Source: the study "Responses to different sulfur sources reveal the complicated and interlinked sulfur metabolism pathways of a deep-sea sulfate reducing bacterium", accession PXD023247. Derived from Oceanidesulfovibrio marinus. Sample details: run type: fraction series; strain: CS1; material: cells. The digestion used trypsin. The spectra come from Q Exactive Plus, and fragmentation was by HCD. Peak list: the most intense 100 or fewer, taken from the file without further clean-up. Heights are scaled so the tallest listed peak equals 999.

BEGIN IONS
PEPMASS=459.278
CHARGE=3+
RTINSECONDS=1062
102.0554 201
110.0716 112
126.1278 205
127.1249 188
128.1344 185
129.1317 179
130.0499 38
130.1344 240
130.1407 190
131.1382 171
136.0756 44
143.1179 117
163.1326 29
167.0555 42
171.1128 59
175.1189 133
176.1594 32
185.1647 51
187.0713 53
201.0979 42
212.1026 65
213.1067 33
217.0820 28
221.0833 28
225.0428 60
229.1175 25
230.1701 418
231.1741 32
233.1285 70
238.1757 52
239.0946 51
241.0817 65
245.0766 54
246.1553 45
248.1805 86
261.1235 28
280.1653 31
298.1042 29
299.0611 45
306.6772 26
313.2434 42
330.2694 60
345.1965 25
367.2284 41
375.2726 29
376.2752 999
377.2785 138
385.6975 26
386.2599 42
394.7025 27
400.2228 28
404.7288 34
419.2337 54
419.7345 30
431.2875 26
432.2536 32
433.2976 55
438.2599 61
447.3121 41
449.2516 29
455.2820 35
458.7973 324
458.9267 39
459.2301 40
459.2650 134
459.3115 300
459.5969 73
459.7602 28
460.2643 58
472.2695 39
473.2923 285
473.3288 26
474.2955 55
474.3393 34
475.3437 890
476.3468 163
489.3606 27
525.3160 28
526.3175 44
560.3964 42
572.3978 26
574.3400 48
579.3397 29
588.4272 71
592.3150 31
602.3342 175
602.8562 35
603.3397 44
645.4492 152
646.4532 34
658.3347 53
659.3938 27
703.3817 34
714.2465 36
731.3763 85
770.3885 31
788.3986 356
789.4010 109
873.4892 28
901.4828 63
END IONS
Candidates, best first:
  K[+229.1629]DEEGLVK[+229.1629]: fair, 80%
  something unlisted: speculative, 20%
Peaks accounted for:
  376.2752 y_1
  475.3437 y_2
  230.1701 cleaved tag
  788.3986 b_5
  473.2923 b_2
  130.1344 tag reporter
  126.1278 tag reporter
  102.0554 E immonium
  130.1407 tag reporter
  127.1249 tag reporter
  128.1344 tag reporter
  129.1317 tag reporter
  602.3342 b_3
  131.1382 tag reporter
  476.3468 y_2 isotope
  645.4492 y_4
  377.2785 y_1 isotope
  143.1179 int(GL-CO)
  789.4010 b_5 isotope
  731.3763 b_4
  588.4272 y_3
  901.4828 b_6
  330.2694 a_1
  171.1128 int(GL)
  474.2955 b_2 isotope
  245.0766 int(DE)
  187.0713 int(EG)
  238.1757 y_2++
  574.3400 a_3
  603.3397 b_3 isotope
  455.2820 b_2-H2O
  646.4532 y_4 isotope
  703.3817 a_4
  231.1741 cleaved tag isotope
  770.3885 b_5-H2O
  873.4892 a_6
  217.0820 int(DE-CO)
  394.7025 b_5++
  385.6975 b_5-H2O++